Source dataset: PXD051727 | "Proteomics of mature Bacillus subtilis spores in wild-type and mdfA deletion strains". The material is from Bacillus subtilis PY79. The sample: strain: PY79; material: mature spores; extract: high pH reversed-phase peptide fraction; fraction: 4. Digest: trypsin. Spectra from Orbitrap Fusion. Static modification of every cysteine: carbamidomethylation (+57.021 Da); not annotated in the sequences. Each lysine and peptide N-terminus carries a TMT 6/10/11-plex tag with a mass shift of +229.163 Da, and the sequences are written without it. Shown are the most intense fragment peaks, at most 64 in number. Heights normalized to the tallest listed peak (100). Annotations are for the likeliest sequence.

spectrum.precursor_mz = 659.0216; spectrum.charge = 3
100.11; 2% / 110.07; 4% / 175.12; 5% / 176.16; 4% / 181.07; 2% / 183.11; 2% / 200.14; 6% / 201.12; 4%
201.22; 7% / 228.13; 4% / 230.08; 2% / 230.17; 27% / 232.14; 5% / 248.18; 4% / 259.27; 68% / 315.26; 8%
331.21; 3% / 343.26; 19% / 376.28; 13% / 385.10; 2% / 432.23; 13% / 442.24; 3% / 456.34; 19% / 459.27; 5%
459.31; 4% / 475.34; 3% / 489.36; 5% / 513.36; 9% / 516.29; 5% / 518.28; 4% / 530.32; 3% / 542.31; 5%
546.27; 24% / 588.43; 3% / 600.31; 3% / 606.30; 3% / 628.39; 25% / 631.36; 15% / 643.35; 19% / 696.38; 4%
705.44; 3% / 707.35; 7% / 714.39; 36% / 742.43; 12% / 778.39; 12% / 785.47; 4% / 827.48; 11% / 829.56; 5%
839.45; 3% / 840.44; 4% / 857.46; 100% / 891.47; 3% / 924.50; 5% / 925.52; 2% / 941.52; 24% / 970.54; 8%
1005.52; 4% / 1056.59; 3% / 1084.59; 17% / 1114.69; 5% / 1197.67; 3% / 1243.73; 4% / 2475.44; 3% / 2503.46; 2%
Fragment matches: 175.12 y1 +R, 232.14 y2 +G, 331.21 y3 +V, 459.27 y4 +Q, 606.30 y5 +M(ox), 707.35 y6 +T, 778.39 y7 +A, 891.47 y8 +I, 1005.52 y9 +N, 343.26 b1 +I, 456.34 b2 +L, 513.36 b3 +G, 628.39 b4 +D, 742.43 b5 +N, 857.46 b6 +D, 970.54 b7 +I, 1084.59 b8 +N, 1197.67 b9 +I, 442.24 y4-NH3, 542.31 y5-CH4SO, 643.35 y6-CH4SO, 714.39 y7-CH4SO, 827.48 y8-CH4SO, 941.52 y9-CH4SO, 839.45 b6-H2O, 840.44 b6-NH3, 315.26 a1, 1056.59 a8, 200.14 int IN-CO, 228.13 int IN, 230.08 int DN, 230.17 tag ion
Candidates, best first:
1) ILGDNDINIATM(ox)QVGR - 99%
PTMs: oxidation on M12
Chemical formula: C80[13C]4H144N23[15N]O28S
Mass error: +1.1 ppm
Share of listed intensity explained: 64%
Bonds covered: 15 of 15
Observed mass: 1974.043 Da